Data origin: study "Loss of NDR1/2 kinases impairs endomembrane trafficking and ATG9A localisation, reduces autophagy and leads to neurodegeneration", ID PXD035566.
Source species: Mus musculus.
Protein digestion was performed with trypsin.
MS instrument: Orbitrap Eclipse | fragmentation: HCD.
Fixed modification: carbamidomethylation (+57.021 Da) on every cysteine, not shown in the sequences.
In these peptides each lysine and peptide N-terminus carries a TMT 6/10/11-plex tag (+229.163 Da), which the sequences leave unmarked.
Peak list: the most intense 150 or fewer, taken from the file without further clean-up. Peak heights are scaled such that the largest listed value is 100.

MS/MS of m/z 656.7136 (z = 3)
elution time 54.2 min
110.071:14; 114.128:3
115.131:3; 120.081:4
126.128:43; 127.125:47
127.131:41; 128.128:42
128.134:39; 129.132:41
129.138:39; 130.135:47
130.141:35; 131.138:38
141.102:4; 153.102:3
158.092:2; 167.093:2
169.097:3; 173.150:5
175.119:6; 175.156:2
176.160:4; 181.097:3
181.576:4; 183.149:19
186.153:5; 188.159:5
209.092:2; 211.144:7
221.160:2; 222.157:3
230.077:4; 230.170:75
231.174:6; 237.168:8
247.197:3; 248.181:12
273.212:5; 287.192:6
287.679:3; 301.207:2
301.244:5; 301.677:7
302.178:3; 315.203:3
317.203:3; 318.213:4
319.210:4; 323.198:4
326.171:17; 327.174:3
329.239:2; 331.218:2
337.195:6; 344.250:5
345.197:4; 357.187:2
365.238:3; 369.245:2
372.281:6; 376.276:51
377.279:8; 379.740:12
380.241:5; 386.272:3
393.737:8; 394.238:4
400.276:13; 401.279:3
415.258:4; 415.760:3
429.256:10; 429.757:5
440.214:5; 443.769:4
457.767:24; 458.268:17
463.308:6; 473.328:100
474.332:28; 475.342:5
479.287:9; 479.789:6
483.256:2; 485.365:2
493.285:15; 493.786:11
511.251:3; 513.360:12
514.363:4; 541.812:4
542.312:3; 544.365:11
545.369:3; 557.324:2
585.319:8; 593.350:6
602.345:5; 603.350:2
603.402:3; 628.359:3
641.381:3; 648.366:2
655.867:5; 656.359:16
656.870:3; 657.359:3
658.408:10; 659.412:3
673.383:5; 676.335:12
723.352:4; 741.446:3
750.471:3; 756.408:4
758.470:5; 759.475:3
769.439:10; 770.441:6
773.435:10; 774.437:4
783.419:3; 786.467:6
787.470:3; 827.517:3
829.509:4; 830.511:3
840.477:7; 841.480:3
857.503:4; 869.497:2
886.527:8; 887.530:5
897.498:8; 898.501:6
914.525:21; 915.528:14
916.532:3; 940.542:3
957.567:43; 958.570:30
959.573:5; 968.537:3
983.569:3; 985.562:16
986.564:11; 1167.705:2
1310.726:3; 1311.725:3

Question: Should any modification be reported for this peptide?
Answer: No, nothing to report.

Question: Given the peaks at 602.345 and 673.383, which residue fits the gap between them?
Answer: Subtraction gives 71.038, which matches the residue mass of alanine (A) (71.037).

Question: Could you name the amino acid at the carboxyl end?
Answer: That is lysine (K).

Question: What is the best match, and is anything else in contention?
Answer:
#1 RSEALAGAPLDNAPK 99%

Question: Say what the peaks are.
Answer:
| m/z | ion |
|---|---|
| 126.13 | reporter |
| 127.13 | reporter |
| 127.13 | reporter |
| 128.13 | reporter |
| 128.13 | reporter |
| 129.13 | reporter |
| 129.14 | reporter |
| 130.14 | reporter |
| 130.14 | reporter |
| 131.14 | reporter |
| 141.10 | int(AP-CO) |
| 169.10 | int(AP) |
| 183.15 | int(PL-CO) |
| 211.14 | int(PL) |
| 230.08 | int(DN) |
| 230.17 | intact tag |
| 231.17 | intact tag M+1 |
| 237.17 | y2(2+) |
| 301.68 | b3(2+) |
| 302.18 | b3(2+) M+1 |
| 326.17 | int(PLD) |
| 327.17 | int(PLD) M+1 |
| 337.20 | b4(2+) |
| 376.28 | y1 |
| 377.28 | y1 M+1 |
| 386.27 | b1 |
| 393.74 | b5(2+) |
| 394.24 | b5(2+) M+1 |
| 429.26 | b6(2+) |
| 429.76 | b6(2+) M+1 |
| 440.21 | int(PLDN) |
| 457.77 | b7(2+) |
| 458.27 | b7(2+) M+1 |
| 473.33 | y2 |
| 474.33 | y2 M+1 |
| 493.29 | b8(2+) |
| 493.79 | b8(2+) M+1 |
| 511.25 | int(PLDNA) |
| 541.81 | b9(2+) |
| 542.31 | b9(2+) M+1 |
| 544.37 | y3 |
| 545.37 | y3 M+1 |
| 585.32 | b3-NH3 |
| 602.35 | b3 |
| 603.35 | b3 M+1 |
| 641.38 | y4-NH3 |
| 658.41 | y4 |
| 659.41 | y4 M+1 |
| 673.38 | b4 |
| 756.41 | y5-NH3 |
| 758.47 | a5 |
| 759.48 | a5 M+1 |
| 769.44 | b5-NH3 |
| 770.44 | b5-NH3 M+1 |
| 773.44 | y5 |
| 774.44 | y5 M+1 |
| 783.42 | y14-NH3(2+) |
| 786.47 | b5 |
| 787.47 | b5 M+1 |
| 829.51 | a6 |
| 830.51 | a6 M+1 |
| 840.48 | b6-NH3 |
| 841.48 | b6-NH3 M+1 |
| 857.50 | b6 |
| 869.50 | y6-NH3 |
| 886.53 | y6 |
| 887.53 | y6 M+1 |
| 897.50 | b7-NH3 |
| 898.50 | b7-NH3 M+1 |
| 914.53 | b7 |
| 915.53 | b7 M+1 |
| 916.53 | b7 M+2 |
| 957.57 | a8 |
| 958.57 | a8 M+1 |
| 959.57 | a8 M+2 |
| 968.54 | b8-NH3 |
| 983.57 | y7 |
| 985.56 | b8 |
| 986.56 | b8 M+1 |
| 1310.73 | b11 |
| 1311.73 | b11 M+1 |

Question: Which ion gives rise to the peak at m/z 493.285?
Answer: The signal at m/z 493.285 is annotated b8(2+): the first 8 residues (RSEALAGA), charge 2+.

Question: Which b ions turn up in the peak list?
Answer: b1, b3, b4, b5, b6, b7, b8, b9 and b11.

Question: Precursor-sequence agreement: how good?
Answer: From the calculated m/z, 656.7141, an error of -0.8 ppm follows.

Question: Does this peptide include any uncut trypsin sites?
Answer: Missed cleavages: 1; C-terminal to R1.